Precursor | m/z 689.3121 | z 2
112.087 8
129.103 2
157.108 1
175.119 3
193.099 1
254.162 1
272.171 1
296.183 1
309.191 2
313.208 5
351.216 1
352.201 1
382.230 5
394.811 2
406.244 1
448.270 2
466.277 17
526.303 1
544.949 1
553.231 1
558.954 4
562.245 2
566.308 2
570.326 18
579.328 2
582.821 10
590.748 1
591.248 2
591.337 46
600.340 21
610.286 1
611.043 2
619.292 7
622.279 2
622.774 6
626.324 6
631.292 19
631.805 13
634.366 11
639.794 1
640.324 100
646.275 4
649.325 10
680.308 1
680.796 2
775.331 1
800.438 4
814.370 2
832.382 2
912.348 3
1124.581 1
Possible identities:
  RRS(+79.97)PS(+79.97)PAPPPR: 99%
Theoretical neutral mass: 1376.6115 Da | Bond coverage: 5 of 10 | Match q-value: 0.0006 | Protein match: Serine/arginine repetitive matrix protein 1 (SRRM1, Q8IYB3) | Position in protein: 558-568 | Taxon: Homo sapiens | Order not fixed by the main ion series: S3-S5, P6-A7
Fragment assignments: 640.324 is precursor-H3PO4^2 | 466.277 is y4 | 634.366 is y6 | 112.087 is imm(R-NH3) | 313.208 is b2 | 382.230 is b3-H3PO4 | 646.275 is b5-H3PO4 | 800.438 is y8-H3PO4 | 175.119 is y1 | 912.348 is b7 | 814.370 is b7-H3PO4 | 680.796 is precursor-NH3^2 | 680.308 is precursor-H2O^2 | 272.171 is y2 | 351.216 is y3-H2O | 157.108 is y1-H2O | 296.183 is b2-NH3 | 254.162 is y2-H2O | 352.201 is y3-NH3

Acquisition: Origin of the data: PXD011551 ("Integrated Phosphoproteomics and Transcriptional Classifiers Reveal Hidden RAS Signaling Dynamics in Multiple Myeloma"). Organism: Homo sapiens. The sample: health: multiple myeloma; strain: MM.1S; extract: phosphopeptide enrichment (Fe3+-IMAC). Protein cleavage by trypsin. Spectra were recorded on Q Exactive Plus using HCD fragmentation.